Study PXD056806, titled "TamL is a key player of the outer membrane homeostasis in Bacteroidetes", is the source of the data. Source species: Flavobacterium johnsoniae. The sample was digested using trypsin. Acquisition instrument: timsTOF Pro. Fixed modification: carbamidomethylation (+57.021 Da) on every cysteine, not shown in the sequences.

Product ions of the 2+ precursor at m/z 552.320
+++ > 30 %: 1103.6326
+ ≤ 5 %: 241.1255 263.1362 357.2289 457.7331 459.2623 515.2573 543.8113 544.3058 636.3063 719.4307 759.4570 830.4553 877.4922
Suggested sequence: VREFIIGNR 0.90
Formula: C49H82N16O13
Share of listed intensity explained: 91%
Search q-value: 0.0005
Assigned peaks: 459.26: y4, 719.43: y6, 830.46: y7-H2O, 515.26: b4-NH3, 357.23: a3, 543.81: p-NH3^2, 1103.63: p